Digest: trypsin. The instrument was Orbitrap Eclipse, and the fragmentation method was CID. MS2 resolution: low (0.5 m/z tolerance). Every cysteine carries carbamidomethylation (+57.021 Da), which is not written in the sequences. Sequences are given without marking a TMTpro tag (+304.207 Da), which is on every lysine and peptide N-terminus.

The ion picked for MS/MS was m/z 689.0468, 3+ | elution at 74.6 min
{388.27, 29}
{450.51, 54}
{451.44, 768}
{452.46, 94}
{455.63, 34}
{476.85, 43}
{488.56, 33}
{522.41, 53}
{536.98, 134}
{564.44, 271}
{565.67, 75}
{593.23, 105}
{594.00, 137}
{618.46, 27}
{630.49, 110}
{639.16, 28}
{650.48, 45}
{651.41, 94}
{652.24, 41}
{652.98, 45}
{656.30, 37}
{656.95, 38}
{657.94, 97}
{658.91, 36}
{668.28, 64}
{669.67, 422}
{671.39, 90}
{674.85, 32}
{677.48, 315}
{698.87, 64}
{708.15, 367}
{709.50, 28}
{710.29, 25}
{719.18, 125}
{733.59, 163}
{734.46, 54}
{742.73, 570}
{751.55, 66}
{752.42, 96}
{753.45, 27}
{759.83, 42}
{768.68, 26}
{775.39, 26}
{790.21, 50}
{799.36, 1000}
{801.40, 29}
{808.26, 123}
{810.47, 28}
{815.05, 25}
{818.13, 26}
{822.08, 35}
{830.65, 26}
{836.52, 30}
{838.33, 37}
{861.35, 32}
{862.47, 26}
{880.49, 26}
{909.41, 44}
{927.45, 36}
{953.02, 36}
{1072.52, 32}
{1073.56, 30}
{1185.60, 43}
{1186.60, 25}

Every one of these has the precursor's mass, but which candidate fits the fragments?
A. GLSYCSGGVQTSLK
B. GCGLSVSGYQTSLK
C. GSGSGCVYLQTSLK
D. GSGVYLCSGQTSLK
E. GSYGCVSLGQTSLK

Which one? C, GSGSGCVYLQTSLK. Matched ions (b and y): 6 for A, 8 for B, 12 for C, 8 for D and 9 for E.

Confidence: very high
Fragment annotation: 451.44: y1; 452.46: y1 iso1; 536.98: b8++; 564.44: y2; 593.23: b4 or b9++; 650.48: b5; 651.41: y3; 652.24: y3 iso1; 708.15: b11++ or y9++; 742.73: b12-H2O++; 752.42: y4; 753.45: y4 iso1; 808.26: b13++; 810.47: b6; 880.49: y5; 909.41: b7; 1072.52: b8; 1185.60: b9; 1186.60: b9 iso1